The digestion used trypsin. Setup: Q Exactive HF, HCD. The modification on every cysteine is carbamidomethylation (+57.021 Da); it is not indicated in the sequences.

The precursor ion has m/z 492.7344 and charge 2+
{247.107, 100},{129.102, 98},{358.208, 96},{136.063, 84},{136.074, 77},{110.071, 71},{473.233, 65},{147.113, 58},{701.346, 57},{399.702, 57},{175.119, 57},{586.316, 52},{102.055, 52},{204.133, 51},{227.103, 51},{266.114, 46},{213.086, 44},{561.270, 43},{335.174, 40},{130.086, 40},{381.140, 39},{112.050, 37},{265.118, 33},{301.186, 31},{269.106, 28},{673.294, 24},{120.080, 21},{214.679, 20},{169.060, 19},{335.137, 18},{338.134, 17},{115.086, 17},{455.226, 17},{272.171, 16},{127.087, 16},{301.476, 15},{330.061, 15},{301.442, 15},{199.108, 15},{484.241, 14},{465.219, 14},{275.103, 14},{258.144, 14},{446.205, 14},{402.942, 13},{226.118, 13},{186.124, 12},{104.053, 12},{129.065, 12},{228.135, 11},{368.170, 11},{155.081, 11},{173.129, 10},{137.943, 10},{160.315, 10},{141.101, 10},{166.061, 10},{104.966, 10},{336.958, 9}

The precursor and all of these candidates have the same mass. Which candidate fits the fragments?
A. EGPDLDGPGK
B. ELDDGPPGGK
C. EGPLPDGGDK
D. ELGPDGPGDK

Best fit: A
Matches among the b and y ions: 8 for A, 4 for B, 3 for C and 2 for D.

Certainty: high
Peak assignments: y1 (147.113), y2 (204.133), y3 (301.186), y4 (358.208), y5 (473.233), y6 (586.316), y7 (701.346), y8^2 (399.702), y1-H2O (129.102), y1-NH3 (130.086), y2-H2O (186.124), y5-H2O (455.226), b2-H2O (169.060), b3-H2O (266.114), b4-H2O (381.140), a1 (102.055)